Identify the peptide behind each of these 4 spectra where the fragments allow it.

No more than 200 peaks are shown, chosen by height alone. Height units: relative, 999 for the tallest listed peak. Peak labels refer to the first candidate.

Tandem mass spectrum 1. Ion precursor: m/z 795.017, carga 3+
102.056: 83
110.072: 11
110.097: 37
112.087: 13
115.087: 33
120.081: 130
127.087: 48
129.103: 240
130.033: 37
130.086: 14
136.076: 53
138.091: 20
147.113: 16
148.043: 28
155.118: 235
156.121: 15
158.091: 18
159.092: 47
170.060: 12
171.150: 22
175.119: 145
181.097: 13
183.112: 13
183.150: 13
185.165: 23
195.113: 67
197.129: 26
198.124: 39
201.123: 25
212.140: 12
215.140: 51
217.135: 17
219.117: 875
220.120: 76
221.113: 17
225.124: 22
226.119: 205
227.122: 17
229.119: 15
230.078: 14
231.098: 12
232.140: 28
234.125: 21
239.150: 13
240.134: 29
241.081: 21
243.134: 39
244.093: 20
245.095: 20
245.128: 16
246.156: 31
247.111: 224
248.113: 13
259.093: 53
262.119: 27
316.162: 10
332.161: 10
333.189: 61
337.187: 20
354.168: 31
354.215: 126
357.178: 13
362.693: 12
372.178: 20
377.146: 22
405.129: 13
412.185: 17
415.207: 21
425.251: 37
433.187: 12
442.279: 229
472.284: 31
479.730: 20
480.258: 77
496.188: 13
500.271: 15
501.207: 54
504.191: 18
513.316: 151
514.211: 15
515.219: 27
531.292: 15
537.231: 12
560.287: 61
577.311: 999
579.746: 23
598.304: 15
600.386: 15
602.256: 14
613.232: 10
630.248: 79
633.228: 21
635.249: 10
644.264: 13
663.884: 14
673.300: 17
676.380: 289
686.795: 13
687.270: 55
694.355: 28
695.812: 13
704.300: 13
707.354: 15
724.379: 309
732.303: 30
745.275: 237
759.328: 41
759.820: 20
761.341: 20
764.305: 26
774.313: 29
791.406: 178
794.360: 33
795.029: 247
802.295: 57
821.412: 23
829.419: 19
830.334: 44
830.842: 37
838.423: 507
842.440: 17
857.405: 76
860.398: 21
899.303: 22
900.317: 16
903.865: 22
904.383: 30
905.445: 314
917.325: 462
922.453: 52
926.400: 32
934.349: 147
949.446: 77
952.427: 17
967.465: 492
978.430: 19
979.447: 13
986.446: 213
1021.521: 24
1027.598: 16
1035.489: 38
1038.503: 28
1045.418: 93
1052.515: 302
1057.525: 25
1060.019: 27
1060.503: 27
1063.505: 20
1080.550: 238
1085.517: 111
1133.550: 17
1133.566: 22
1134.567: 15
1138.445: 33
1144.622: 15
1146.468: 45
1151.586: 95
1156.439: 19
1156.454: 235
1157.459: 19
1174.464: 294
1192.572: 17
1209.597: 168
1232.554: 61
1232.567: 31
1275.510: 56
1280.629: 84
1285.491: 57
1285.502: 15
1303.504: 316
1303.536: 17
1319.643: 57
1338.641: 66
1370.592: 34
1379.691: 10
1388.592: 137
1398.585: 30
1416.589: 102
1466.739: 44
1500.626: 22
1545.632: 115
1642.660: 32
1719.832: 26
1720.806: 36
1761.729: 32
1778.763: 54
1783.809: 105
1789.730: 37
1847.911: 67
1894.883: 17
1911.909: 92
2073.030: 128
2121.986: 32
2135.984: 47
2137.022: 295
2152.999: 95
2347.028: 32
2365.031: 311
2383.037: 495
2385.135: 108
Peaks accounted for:
y1 +R: 175.119
y2 +A: 246.156
y3 +S: 333.189
y4 +F: 480.258
y5 +P: 577.311
y6 +F: 724.379
y6^2: 362.693
y7 +N: 838.423
y8 +E: 967.465
y9 +L: 1080.550
y10 +E: 1209.597
y11 +E: 1338.641
y12 +K: 1466.739
y18: 2152.999
b4: 501.207
b5 +E: 630.248
b6 +D: 745.275
b7 +G: 802.295
b8 +D: 917.325
b9 +K: 1045.418
b10 +E: 1174.464
b11 +E: 1303.504
b12 +L: 1416.589
b13 +E: 1545.632
b14^2 +N: 830.334
y1-17: 158.091
y3-17: 316.162
y5-17: 560.287
y6-17: 707.354
y8-18: 949.446
y10-17: 1192.572
y18-17: 2135.984
b9-18^2: 514.211
b10-18: 1156.454
b11-18: 1285.491
b12-18: 1398.585
b14-17: 1642.660
b15-17: 1789.730
a5: 602.256
a10: 1146.468
a11: 1275.510
a12: 1388.592
precursor: 2383.037
internal EL-28: 215.140
internal FP-28: 217.135
internal EL-18: 225.124
internal DN: 230.078
internal EE-28: 231.098
internal NF-28: 234.125
internal EE-18: 241.081
internal EL: 243.134
internal EN: 244.093
internal FP: 245.128
internal EE: 259.093
internal NF: 262.119
internal PFS: 332.161
internal EEL-18: 354.168
internal LEN: 357.178
internal EEL: 372.178
internal KEEL: 500.271
internal DNRE: 515.219
imm E: 102.056
imm R-17: 112.087
imm F: 120.081
b14^2 isotope: 830.842
b10-18 isotope: 1157.459
Likeliest peptide: (fo)-SDNREDGDKEELENFPFSAR
ID confidence: 80%
Lower-ranked matches: S(fo)DNREDGDKEELENFPFSAR, 10%
The doubt is over which residue is modified.

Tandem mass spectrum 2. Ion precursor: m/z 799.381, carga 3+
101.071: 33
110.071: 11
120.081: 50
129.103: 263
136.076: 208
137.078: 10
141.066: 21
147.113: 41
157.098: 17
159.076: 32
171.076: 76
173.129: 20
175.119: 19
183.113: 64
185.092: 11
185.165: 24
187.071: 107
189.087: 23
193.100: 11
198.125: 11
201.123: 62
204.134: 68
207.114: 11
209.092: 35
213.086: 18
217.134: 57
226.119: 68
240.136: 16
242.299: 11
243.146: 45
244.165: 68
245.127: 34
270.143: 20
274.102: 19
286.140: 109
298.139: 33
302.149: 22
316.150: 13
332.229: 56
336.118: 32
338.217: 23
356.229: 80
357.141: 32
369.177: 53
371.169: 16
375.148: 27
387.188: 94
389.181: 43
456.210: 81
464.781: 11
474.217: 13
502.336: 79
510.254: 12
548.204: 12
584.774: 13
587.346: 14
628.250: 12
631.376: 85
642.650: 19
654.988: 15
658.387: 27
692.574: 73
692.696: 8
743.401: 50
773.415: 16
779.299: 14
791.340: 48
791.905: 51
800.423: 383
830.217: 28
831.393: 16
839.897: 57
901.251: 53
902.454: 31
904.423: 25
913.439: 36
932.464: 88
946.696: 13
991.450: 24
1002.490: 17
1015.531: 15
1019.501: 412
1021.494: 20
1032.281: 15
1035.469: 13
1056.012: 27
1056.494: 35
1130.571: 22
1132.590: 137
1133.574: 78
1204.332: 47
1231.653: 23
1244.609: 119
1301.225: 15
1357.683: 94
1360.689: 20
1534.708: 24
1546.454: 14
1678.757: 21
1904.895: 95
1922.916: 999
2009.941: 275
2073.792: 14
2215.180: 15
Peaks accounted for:
y1 +K: 147.113
y2 +G: 204.134
y3 +K: 332.229
y5 +GL: 502.336
y6 +E: 631.376
y9 +GED: 932.464
y10 +S: 1019.501
y10^2: 510.254
y11 +I: 1132.590
y12 +V: 1231.653
y13 +E: 1360.689
y16^2 +GSC(pam): 839.897
y17^2 +F: 913.439
y18 +P: 1922.916
y19 +S: 2009.941
y20^2 +T: 1056.012
b2 +AD: 187.071
b3 +V: 286.140
b4 +T: 387.188
b5 +S: 474.217
y1-18: 129.103
y10-17: 1002.490
y16-17^2: 831.393
y17-18^2: 904.423
y18-18: 1904.895
b4-18: 369.177
b5-18: 456.210
a2: 159.076
internal SP-28: 157.098
internal TS-18: 171.076
internal VT-28: 173.129
internal VT-18: 183.113
internal SP: 185.092
internal TS: 189.087
internal VT: 201.123
internal PF-28: 217.134
internal PF: 245.127
internal SGE: 274.102
internal DVT-18: 298.139
internal PFG: 302.149
internal DVT: 316.150
internal GLKG: 356.229
internal SPFG: 389.181
imm F: 120.081
Likeliest peptide: ADVTSPFGSC(pam)EVISGEDEGLKGK
ID confidence: 70%
Lower-ranked matches: none found

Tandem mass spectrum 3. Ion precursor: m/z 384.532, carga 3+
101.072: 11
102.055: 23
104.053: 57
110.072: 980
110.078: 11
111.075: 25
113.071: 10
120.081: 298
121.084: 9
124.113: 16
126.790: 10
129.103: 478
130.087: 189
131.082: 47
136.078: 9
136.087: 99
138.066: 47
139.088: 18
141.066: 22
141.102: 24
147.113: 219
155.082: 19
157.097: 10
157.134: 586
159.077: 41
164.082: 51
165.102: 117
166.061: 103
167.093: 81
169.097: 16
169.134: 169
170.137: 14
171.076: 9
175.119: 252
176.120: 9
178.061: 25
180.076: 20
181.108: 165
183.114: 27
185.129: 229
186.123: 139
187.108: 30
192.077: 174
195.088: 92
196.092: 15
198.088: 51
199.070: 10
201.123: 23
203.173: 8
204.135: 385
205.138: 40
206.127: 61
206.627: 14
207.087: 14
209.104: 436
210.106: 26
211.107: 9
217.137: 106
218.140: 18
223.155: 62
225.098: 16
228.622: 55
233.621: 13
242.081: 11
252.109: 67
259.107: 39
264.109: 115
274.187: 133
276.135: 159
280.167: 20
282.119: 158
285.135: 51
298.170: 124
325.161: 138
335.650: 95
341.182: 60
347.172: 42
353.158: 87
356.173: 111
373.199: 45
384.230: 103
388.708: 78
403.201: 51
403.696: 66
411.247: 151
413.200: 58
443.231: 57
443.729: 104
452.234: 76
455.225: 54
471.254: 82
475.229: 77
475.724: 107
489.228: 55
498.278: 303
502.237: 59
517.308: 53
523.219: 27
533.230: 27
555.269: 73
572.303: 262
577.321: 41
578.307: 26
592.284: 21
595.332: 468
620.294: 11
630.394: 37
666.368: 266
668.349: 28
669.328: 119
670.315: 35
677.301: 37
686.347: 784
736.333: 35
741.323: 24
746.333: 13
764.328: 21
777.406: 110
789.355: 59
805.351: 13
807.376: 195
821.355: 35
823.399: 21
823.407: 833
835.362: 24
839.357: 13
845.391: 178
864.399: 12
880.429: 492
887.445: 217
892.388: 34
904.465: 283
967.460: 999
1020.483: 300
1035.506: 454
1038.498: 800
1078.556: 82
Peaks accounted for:
y1 +K: 147.113
y2 +G: 204.135
y5 +N(-nh3)GL: 471.254
y6 +T: 572.303
y7 +N: 686.347
y8 +H: 823.407
y9 +G: 880.429
y10 +S: 967.460
y11 +A: 1038.498
b2 +LA: 185.129
b5^2 +SGH: 233.621
b9: 835.362
y1-18: 129.103
y1-17: 130.087
y2-18: 186.123
y2-17: 187.108
y8-18^2: 403.201
y8-17^2: 403.696
y10-18^2: 475.229
y10-17^2: 475.724
y11-18: 1020.483
a2: 157.134
a9: 807.376
internal AS-28: 131.082
internal AS-18: 141.066
internal AS: 159.077
internal GH-28: 167.093
internal TN(-nh3)-28: 171.076
internal GH: 195.088
internal TN(-nh3): 199.070
internal HN: 252.109
internal SGH-18: 264.109
internal SGH: 282.119
internal HNT: 353.158
imm H: 110.072
imm H isotope: 111.075
internal GH isotope: 196.092
y2 isotope: 205.138
Likeliest peptide: LASGHNTN(-nh3)GLGK
ID confidence: 70%
Lower-ranked matches: none found

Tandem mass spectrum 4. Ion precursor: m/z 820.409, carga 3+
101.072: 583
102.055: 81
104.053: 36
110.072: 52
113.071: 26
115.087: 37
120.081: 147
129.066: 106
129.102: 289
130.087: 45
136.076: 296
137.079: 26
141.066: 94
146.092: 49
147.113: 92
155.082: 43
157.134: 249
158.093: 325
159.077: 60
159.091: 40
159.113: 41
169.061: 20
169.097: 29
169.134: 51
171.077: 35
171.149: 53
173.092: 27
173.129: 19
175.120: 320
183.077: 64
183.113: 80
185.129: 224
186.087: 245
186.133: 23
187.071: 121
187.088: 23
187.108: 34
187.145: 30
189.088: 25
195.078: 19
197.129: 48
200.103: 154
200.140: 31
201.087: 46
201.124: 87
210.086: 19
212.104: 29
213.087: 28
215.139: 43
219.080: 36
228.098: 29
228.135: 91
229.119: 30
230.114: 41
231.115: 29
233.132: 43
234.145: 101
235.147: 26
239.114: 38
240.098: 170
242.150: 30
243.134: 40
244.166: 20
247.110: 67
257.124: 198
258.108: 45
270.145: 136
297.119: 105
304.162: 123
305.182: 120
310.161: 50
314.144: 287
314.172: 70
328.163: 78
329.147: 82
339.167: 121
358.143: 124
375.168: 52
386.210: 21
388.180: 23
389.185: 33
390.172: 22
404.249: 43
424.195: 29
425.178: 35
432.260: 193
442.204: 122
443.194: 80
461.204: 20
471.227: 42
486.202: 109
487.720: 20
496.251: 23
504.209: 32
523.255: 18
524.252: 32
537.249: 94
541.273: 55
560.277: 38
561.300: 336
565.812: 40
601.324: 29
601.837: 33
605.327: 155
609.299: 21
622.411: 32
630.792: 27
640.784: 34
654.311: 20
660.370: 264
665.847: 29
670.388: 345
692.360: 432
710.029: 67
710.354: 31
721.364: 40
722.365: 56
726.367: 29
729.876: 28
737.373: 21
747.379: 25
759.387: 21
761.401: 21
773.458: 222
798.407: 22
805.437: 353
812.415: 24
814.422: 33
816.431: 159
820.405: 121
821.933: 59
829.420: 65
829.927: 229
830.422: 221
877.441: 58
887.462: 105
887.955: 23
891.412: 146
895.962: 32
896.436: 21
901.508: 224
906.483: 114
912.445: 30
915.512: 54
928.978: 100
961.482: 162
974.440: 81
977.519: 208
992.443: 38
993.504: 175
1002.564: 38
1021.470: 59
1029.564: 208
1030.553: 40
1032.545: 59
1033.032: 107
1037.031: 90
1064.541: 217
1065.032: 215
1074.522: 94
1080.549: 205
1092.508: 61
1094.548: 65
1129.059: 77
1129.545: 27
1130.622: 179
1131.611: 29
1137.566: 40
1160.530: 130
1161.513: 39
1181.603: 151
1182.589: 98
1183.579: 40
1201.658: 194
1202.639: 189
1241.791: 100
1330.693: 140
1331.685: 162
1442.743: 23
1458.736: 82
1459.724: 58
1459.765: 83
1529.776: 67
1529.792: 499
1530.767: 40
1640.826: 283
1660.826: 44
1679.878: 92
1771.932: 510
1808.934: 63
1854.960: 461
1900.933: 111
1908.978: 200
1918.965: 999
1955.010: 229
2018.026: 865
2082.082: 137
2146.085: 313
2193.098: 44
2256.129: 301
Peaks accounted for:
y1 +R: 175.120
y2 +E: 304.162
y3 +K: 432.260
y4 +E: 561.300
y5 +V: 660.370
y6 +L: 773.458
y7 +Q: 901.508
y8 +Q: 1029.564
y9 +T: 1130.622
y9^2: 565.812
y10 +A: 1201.658
y10^2: 601.324
y11 +E: 1330.693
y11^2: 665.847
y12 +Q: 1458.736
y12^2: 729.876
y13 +A: 1529.792
y14^2 +Q(deam): 829.927
y15 +L: 1771.932
y16 +M(ox): 1918.965
y17 +V: 2018.026
y18 +Q: 2146.085
y19^2 +Q: 1137.566
b2 +NA: 186.087
b3 +Q: 314.144
b4 +Q: 442.204
b5 +V: 541.273
b10: 1129.545
y12-17^2: 721.364
y14-18: 1640.826
y15-18^2: 877.441
y16-64: 1854.960
y16-18: 1900.933
y18-64: 2082.082
y18-18^2: 1064.541
y19-18: 2256.129
y19-17^2: 1129.059
b2-17: 169.061
b3-17: 297.119
b4-18: 424.195
b4-17: 425.178
b5-18: 523.255
b5-17: 524.252
a2: 158.093
precursor-18^3: 814.422
internal AT-18: 155.082
internal AT: 173.092
internal AQ: 200.103
internal QV-28: 200.140
internal Q(deam)A: 201.087
internal VE-28: 201.124
internal TQ-18: 212.104
internal LQ(deam)-28: 215.139
internal QV: 228.135
internal VE: 229.119
internal TQ: 230.114
internal QE-18: 240.098
internal QL: 242.150
internal LQ(deam): 243.134
internal VM(ox): 247.110
internal QQ: 257.124
internal QE: 258.108
internal LQ(deam)A: 314.172
internal AQQ: 328.163
internal Q(deam)AQ: 329.147
internal QVM(ox): 375.168
internal M(ox)LQ(deam): 390.172
internal M(ox)LQ(deam)A: 461.204
imm Q: 101.072
imm E: 102.055
imm M: 104.053
y14^2 isotope: 830.422
y11 isotope: 1331.685
Likeliest peptide: NAQQVM(ox)LQ(deam)AQEATQQLVEKER
ID confidence: 80%
Lower-ranked matches: NAQQVM(ox)LQAQEATQQLVEKER as its M+1 isotope, 15%
The 1 Da shift has two readings: isotope or deamidation.

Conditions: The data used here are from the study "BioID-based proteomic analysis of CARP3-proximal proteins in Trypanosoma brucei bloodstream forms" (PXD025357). The material is from Trypanosoma brucei. enzyme=trypsin. The spectra were recorded on Q Exactive. These are deconvoluted peaks, so an ion of higher charge, the precursor included, can appear at its 1+ m/z.